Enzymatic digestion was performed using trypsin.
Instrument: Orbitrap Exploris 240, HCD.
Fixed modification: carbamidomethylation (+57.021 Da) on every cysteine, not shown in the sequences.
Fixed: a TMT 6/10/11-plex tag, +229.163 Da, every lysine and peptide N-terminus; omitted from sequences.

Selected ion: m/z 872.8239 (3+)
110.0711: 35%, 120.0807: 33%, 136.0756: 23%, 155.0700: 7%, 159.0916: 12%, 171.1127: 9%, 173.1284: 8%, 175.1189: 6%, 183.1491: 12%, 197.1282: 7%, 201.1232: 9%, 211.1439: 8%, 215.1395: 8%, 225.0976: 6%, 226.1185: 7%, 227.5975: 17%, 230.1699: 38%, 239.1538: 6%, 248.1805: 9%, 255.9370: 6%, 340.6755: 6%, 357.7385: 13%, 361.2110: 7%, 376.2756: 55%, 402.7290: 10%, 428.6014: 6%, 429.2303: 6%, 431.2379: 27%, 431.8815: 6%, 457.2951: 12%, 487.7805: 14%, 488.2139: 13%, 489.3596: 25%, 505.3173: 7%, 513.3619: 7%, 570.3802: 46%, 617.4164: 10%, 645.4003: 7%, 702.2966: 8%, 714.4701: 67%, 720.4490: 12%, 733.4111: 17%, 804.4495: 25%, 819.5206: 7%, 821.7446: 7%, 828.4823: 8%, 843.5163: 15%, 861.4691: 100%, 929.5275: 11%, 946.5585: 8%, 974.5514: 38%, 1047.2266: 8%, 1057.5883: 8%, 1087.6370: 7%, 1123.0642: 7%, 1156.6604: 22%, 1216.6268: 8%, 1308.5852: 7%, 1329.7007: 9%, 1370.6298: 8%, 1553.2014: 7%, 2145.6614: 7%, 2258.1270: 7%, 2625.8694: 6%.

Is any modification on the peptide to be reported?
Modifications to report: none.

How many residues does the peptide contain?
20 residues long.

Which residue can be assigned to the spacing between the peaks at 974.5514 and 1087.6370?
Delta = 113.0856; match: leucine or isoleucine (L/I) (residue mass 113.0841).

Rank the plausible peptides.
{"MITSAAGIISLLDEEEPQLK": "firm, 99%"}

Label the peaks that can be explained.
{"int(GI)": 171.1127, "int(IS-CO)": 173.1284, "int(IT-H2O)": 197.1282, "int(IS)": 201.1232, "int(IT)": 215.1395, "int(PQ)": 226.1185, "intact tag": 230.1699, "y4^2": 357.7385, "b1": 361.2110, "y1": 376.2756, "y2": 489.3596, "y3": 617.4164, "y4": 714.4701, "b5": 733.4111, "b6": 804.4495, "y5": 843.5163, "b7": 861.4691, "a8": 946.5585, "b8": 974.5514, "b9": 1087.6370, "b10-H2O": 1156.6604, "y8": 1216.6268, "y9": 1329.7007}

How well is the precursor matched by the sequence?
Calc. m/z 872.8239, error 0.0 ppm.

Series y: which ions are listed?
y1, y2, y3, y4, y5, y8 and y9.